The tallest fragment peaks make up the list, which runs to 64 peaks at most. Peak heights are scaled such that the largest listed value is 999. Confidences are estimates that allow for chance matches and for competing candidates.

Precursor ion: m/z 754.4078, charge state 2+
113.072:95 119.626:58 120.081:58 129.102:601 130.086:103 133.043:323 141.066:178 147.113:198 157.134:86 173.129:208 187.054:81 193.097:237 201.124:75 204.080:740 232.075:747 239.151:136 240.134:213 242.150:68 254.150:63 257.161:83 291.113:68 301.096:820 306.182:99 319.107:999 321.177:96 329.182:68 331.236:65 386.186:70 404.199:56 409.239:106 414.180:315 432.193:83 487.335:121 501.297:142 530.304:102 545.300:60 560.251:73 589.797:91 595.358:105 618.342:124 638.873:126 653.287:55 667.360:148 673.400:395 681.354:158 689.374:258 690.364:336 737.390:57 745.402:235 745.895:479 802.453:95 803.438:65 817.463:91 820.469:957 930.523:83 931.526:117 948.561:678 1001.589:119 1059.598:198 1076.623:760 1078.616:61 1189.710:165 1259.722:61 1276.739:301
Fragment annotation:
147.113,y1+
331.236,y3+
487.335,y4+
673.400,y6+
820.469,y7+
948.561,y8+
1076.623,y9+
1189.710,y10+
595.358,y10++
1276.739,y11+
638.873,y11++
232.075,b2+
319.107,b3+
432.193,b4+
560.251,b5+
681.354,b12++
129.102,y1-H2O+
130.086,y1-NH3+
802.453,y7-H2O+
803.438,y7-NH3+
1059.598,y9-NH3+
530.304,y9-NH3++
1259.722,y11-NH3+
301.096,b3-H2O+
414.180,b4-H2O+
133.043,a1+
204.080,a2+
291.113,a3+
404.199,a4+
745.402,prec-H2O++
745.895,prec-NH3++
173.129,internal-SI-CO
201.124,internal-SI
242.150,internal-IQ
257.161,internal-QK
329.182,internal-SIQ
120.081,F immonium
Best candidate: C[Carbamidomethyl]ASIQKFGERALK [99%]
PTMs: carbamidomethylation on C1
Chemical formula: C65H110N20O19S
Share of listed intensity explained: 77%
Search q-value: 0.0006
Observed mass: 1506.801 Da
Order not shown by the fragments: C1-A2, G8-E9, A11-L12

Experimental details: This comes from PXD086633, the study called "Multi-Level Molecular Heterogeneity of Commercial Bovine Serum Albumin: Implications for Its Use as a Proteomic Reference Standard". The sample comes from Bos taurus. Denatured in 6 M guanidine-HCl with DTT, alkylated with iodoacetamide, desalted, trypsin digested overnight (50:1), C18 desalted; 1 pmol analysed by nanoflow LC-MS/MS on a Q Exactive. Experimental condition: material: commercial serum albumin preparation; commercial source: Sigma-Aldrich; extract: reduced, carbamidomethylated, trypsin digest. Cleavage enzyme: trypsin. Data were collected with HCD fragmentation on Q Exactive.